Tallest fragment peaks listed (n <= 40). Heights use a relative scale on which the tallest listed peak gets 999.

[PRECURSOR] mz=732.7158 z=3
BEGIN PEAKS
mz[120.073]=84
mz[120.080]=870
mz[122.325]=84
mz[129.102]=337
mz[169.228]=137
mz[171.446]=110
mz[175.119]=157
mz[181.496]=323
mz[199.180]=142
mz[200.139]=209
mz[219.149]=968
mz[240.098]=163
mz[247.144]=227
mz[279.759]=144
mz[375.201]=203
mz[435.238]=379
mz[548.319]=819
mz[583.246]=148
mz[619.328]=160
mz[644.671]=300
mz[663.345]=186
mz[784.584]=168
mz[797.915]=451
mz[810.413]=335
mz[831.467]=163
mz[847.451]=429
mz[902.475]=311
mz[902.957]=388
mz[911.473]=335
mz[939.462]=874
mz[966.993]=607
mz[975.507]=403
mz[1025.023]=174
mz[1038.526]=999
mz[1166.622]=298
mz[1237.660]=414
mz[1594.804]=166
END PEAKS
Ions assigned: Imm-F (120.080), y1 (175.119), int. AK (200.139), a2 (219.149), b2 (247.144), b3 (375.201), y3 (435.238), y4 (548.319), y10 2+ (619.328), y5 (663.345), y13 2+ (797.915), y6 (810.413), y14 2+ (847.451), y15-H2O 2+ (902.475), y15-NH3 2+ (902.957), y15 2+ (911.473), y7 (939.462), y16-NH3 2+ (966.993), y16 2+ (975.507), y17 2+ (1025.023), y8 (1038.526), y9 (1166.622), y10 (1237.660), y13 (1594.804)
Leading candidate: FVQQVEDIAKVEFDLPYR
Est. probability: 99%
Modified residues: none
Calculated monoisotopic mass: 2195.1263 Da
From protein: FACT complex subunit (FACT140, A0A125YHC4)
Precursor neutral mass: 2195.126 Da
Residues whose order the peaks leave open: E6-I8, P16-Y17

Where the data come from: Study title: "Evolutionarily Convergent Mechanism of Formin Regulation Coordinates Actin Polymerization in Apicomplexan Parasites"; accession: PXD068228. This one is from Toxoplasma gondii ME49. Conditions of this sample: strain: ME49; extract: in-gel tryptic digest. Protein cleavage by trypsin. Instrument of acquisition: Orbitrap Eclipse.